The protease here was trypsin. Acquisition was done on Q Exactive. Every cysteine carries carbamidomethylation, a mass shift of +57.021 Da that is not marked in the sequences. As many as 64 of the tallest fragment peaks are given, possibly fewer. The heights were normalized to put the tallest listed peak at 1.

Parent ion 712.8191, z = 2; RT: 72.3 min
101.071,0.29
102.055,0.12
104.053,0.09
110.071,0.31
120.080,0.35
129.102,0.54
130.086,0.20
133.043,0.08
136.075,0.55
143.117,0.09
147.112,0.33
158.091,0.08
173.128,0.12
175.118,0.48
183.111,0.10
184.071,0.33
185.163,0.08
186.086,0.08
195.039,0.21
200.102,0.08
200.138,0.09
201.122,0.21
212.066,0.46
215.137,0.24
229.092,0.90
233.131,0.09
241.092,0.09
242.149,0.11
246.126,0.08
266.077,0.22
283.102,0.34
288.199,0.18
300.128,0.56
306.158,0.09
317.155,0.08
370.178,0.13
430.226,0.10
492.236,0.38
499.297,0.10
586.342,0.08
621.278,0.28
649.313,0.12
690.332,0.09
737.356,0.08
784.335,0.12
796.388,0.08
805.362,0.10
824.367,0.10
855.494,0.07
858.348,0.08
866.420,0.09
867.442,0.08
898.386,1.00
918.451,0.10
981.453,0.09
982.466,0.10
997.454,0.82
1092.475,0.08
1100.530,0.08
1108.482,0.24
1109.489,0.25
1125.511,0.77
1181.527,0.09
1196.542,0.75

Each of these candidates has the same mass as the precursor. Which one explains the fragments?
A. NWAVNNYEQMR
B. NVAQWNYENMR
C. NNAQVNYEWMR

C (NNAQVNYEWMR). Matched b and y ions by option: 2 for A, 2 for B and 11 for C.

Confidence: very strong
Ion assignments: 101.071 [Q immonium], 102.055 [E immonium], 104.053 [M immonium], 136.075 [Y immonium], 158.091 [y1-NH3], 175.118 [y1], 186.086 [internal-NA], 200.102 [internal-AQ], 212.066 [b2-NH3], 229.092 [b2], 283.102 [b3-NH3], 300.128 [b3], 306.158 [y2], 492.236 [y3], 621.278 [y4], 784.335 [y5], 898.386 [y6], 997.454 [y7], 1108.482 [y8-NH3], 1109.489 [y8-NH3 13C], 1125.511 [y8], 1196.542 [y9]